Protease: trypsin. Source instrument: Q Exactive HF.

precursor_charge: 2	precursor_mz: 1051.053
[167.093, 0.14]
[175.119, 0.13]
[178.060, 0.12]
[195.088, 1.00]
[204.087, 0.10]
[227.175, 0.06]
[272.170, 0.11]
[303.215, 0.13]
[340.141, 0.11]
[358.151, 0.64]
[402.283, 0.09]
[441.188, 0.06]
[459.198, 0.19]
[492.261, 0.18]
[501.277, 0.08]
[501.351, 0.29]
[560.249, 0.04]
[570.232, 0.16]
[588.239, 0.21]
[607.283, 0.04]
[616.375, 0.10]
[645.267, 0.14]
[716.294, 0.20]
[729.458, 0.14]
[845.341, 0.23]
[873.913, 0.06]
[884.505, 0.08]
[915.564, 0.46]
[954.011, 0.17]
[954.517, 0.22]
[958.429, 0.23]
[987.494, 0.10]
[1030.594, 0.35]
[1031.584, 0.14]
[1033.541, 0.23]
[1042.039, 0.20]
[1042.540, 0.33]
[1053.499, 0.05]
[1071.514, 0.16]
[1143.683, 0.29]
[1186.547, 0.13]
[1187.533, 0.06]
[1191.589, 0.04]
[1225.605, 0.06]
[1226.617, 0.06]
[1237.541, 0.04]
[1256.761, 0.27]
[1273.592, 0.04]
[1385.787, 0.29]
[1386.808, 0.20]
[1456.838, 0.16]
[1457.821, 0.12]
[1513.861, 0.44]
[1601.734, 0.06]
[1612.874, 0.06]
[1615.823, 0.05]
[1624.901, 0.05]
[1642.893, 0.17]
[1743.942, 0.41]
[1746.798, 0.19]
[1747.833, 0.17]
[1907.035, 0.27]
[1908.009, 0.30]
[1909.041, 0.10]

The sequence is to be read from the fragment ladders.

Converting the precursor at m/z 1051.053 (2+) to neutral mass gives 2100.091 Da.

Reading from the C-terminal end, the y series starts at water plus a proton (19.018):
y2 303.215: +284.197 = a gap (could be K + R, in either order)
y3 402.283: +99.068 = V
y4 501.351: +99.068 = V
y5 616.375: +115.024 = D
y6 729.458: +113.083 = L/I
y8 915.564: +186.106 = a gap (could be S + V, in either order)
y9 1030.594: +115.030 = D
y10 1143.683: +113.089 = L/I
y11 1256.761: +113.078 = L/I
y12 1385.787: +129.026 = E
y13 1456.838: +71.051 = A
y14 1513.861: +57.023 = G
y15 1642.893: +129.032 = E
y16 1743.942: +101.049 = T
Gap from the last y ion to MH+: 357.16 = a gap that this step does not resolve

With a proton (1.007) as the starting point, the b ladder from the N-terminus reads:
b2 195.088: +194.081 = a gap (could be G + H, in either order)
b3 358.151: +163.063 = Y
b4 459.198: +101.047 = T
b5 588.239: +129.041 = E
b6 645.267: +57.028 = G
b7 716.294: +71.027 = A
b8 845.341: +129.047 = E
b9 958.429: +113.088 = L/I
b10 1071.514: +113.085 = L/I
b11 1186.547: +115.033 = D
b12 1273.592: +87.045 = S

From b 1273.592, y 729.458 and the neutral mass: 99.06 = V

Combined: [194.081 Da]YTEGAELLDSVLDVV[284.197 Da]. These steps give only the mass of each gap. L = Leu or Ile.

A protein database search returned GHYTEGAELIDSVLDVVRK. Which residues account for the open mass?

Gap 194.081 -> GH (194.080)
Gap 284.197 -> RK (284.196)
The peptide's calculated mass is 2100.085 Da.

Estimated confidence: 99%
Assigned peaks:
mz,ion
195.088,b2
358.151,b3
915.564,y8
1513.861,y14
1743.942,y16
1030.594,y9
1042.540,p-17(2+)
501.351,y4
1143.683,y10
1385.787,y12
1907.035,y17
1256.761,y11
958.429,b9
845.341,b8
954.517,y17(2+) M+1
588.239,b5
716.294,b7
1042.039,p-18(2+)
459.198,b4
954.011,y17(2+)
1642.893,y15
1071.514,b10
570.232,b5-18
1456.838,y13
645.267,b6
729.458,y6
167.093,a2
1186.547,b11
303.215,y2
340.141,b3-18
616.375,y5
402.283,y3
227.175,int LI
441.188,b4-18
1053.499,b10-18
1624.901,y15-18
1273.592,b12
560.249,a5